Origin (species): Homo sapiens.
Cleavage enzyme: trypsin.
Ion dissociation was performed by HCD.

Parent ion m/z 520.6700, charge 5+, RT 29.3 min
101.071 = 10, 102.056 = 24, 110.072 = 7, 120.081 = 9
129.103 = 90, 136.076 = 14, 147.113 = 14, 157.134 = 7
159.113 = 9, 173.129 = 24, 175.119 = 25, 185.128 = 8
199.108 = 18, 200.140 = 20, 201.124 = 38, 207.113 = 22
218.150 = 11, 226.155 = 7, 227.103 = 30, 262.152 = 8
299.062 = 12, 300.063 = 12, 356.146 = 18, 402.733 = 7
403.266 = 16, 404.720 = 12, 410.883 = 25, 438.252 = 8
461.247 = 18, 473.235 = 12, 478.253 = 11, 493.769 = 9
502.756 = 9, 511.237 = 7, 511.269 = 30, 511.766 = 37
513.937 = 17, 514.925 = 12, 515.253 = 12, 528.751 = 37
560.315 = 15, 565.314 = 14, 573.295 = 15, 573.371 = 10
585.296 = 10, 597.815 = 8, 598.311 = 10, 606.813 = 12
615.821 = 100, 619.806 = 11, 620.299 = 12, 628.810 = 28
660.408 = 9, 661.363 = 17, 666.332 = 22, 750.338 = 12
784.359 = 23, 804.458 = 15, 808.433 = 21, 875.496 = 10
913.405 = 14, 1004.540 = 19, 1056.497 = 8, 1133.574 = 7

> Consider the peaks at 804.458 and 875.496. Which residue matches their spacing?
Peak-to-peak difference 71.038; matches alanine (A), residue mass 71.037.

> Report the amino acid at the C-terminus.
K (lysine).

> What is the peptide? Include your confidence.
LSPKDSEKENQIPEEAGSSGLGKAK (prob. 0.99)

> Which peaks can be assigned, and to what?
615.82: y13^2; 129.10: y1-H2O; 201.12: b2; 628.81: b11^2; 410.88: y13^3; 173.13: a2; 102.06: imm(E); 200.14: y2-H2O; 1004.54: y11; 356.15: int PEE; 403.27: y4; 804.46: y9; 147.11: y1; 620.30: b11-NH3^2; 606.81: y13-H2O^2; 218.15: y2; 619.81: b11-H2O^2; 101.07: imm(Q); 875.50: y10; 573.37: y6; 493.77: y11-H2O^2; 660.41: y7; 438.25: y10^2; 402.73: y9^2; 1133.57: y12

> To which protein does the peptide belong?
PCNA-associated factor (PCLAF, Q15004), residues 71 to 95.

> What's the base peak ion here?
The peak at m/z 615.821 is assigned to y13^2, which represents the last 13 residues (PEEAGSSGLGKAK), charge 2+.

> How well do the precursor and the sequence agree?
Compared with the calculated m/z (520.6700), the error amounts to 0.0 ppm.

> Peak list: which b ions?
b2 and b11.